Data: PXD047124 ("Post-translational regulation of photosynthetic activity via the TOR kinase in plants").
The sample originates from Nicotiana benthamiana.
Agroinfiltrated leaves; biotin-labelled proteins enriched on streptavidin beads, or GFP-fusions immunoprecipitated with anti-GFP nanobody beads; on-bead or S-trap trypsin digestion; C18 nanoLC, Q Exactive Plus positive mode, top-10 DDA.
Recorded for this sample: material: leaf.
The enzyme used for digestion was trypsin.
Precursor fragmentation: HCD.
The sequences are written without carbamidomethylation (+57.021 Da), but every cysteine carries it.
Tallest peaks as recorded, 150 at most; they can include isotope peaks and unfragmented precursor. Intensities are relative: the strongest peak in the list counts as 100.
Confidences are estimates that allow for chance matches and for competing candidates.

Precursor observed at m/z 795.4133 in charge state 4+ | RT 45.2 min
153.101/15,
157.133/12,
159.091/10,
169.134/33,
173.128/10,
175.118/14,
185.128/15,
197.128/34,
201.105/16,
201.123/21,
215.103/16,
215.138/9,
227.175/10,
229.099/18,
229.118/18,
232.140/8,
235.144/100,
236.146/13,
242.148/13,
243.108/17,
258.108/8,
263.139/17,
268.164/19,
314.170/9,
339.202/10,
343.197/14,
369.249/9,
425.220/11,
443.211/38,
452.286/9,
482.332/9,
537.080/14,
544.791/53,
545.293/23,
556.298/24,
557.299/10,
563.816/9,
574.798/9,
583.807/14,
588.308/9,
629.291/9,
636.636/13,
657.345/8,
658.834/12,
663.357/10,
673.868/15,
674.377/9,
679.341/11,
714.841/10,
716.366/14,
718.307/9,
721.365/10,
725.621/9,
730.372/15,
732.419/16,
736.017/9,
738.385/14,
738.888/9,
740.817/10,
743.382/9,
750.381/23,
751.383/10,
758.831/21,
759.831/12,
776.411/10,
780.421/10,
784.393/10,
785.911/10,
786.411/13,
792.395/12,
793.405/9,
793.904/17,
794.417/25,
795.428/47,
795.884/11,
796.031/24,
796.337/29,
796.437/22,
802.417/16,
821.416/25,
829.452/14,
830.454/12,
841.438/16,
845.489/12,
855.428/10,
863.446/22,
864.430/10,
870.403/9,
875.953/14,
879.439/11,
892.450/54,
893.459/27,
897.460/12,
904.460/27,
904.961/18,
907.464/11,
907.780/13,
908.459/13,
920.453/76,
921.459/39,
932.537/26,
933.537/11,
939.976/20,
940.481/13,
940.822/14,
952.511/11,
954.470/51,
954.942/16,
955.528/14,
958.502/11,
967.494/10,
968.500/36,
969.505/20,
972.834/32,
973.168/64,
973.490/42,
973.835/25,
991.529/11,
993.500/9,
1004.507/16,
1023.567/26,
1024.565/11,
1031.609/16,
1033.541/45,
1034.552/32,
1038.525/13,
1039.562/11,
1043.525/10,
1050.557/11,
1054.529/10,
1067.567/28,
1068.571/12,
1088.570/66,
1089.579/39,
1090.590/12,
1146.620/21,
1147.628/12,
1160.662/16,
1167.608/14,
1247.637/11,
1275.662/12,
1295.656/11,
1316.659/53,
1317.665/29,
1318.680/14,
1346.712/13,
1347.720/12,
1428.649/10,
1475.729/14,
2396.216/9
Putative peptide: YVPVNLKDIEEAGFQEGEEVSLESLKQK - 90%
Elemental formula: C141H224N34O49
Calculated monoisotopic mass: 3177.6081 Da
Precursor error: +5.0 ppm
Explained intensity: 19%
Fragment ions: 732.419 is y6 | 932.537 is y8 | 1031.609 is y9 | 1160.662 is y10 | 1346.712 is y12 | 673.868 is y12 2+ | 738.385 is y13 2+ | 802.417 is y14 2+ | 875.953 is y15 2+ | 904.460 is y16 2+ | 939.976 is y17 2+ | 1004.507 is y18 2+ | 907.464 is y24 3+ | 972.834 is y26 3+ | 263.139 is b2 | 908.459 is b16-NH3 2+ | 235.144 is a2 | 236.146 is a2 isotope | 738.888 is y13 2+ isotope | 904.961 is y16 2+ isotope | 933.537 is y8 isotope | 940.481 is y17 2+ isotope | 973.168 is y26 3+ isotope | 1347.720 is y12 isotope
Likely also present: LALALGDENAVPMPVAAAANEAFK (3+, m/z 795.08): 185.128 is b2 | 369.249 is b4 | 482.332 is b5 | 679.341 is y6 | 750.381 is y7 | 821.416 is y8 | 892.450 is y9 | 991.529 is y10 | 1088.570 is y11